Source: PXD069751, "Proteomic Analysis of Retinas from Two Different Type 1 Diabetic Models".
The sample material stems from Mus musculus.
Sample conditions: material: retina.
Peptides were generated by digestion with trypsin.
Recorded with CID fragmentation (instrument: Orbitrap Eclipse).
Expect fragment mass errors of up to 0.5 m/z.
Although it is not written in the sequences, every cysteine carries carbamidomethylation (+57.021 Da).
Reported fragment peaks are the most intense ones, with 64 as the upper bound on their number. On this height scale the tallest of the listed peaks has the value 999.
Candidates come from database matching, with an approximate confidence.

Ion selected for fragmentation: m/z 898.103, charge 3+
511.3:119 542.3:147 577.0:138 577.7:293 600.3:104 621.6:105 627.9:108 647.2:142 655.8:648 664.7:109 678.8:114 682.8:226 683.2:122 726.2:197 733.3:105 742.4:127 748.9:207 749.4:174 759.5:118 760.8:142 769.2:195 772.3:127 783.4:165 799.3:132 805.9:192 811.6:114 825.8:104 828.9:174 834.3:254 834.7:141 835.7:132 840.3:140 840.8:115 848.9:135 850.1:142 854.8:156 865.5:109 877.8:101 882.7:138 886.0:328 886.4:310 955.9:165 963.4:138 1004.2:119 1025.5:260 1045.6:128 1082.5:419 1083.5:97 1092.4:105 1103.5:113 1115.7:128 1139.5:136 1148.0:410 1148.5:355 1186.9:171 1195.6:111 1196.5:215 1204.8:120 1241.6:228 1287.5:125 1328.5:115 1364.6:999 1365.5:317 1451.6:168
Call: RPAASSAAAASAAASSPAGGGGEAQELLEH - 99%
Mods: none
Molecular formula: C110H178N36O43
Calculated monoisotopic mass: 2691.2848 Da
Share of listed intensity explained: 49%
Source protein: Transcription intermediary factor 1-beta (Trim28, Q62318)
Protein positions: 36-65
Precursor neutral mass: 2691.287 Da
Cleavage: one end was not made by the enzyme
Residues the ladder does not order: R1-A9, A10-S15, P17-A18, G22-E26, E29-H30
Fragment assignments: y14 1364.6, b16-H2O(2+) 655.8, y10 1082.5, b27(2+) 1148.0, y14 M+1 1365.5, y9 1025.5, b21(2+) 834.3, b15 1241.6, y14(2+) 682.8, y12 1196.5, b18(2+) 748.9, y15(2+) 726.2, b20(2+) or y17(2+) 805.9, y15 1451.6, y21(2+) 955.9, b9 783.4, b13(2+) or a6 542.3, y11 1139.5, b28(2+) 1204.8, y4 511.3, b28-H2O(2+) 1195.6, b16(2+) 664.7, b15(2+) 621.6